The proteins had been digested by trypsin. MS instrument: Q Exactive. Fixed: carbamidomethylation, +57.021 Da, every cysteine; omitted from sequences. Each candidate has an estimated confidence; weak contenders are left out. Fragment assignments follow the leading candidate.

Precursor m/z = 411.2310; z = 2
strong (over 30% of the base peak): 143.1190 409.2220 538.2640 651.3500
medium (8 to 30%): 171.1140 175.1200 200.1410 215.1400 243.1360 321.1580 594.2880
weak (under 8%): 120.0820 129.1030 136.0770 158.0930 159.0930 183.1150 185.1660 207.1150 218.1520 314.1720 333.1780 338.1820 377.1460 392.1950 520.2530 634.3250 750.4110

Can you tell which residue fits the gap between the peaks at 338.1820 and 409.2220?
Between the peaks lies a gap of 71.0400, matching alanine (A), for which the residue mass is 71.0371.

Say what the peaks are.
{"y1": 175.12, "y2": 338.18, "y3": 409.22, "y4": 538.26, "y5": 651.35, "b2": 171.11, "y1-NH3": 158.09, "y2-NH3": 321.16, "y3-NH3": 392.20, "y4-H2O": 520.25, "y5-NH3": 634.33, "a2": 143.12, "internal LE-CO": 215.14, "internal LE": 243.14, "internal LEA": 314.17, "imm Y": 136.08}

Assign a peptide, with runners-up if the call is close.
AVLEAYR - 0.99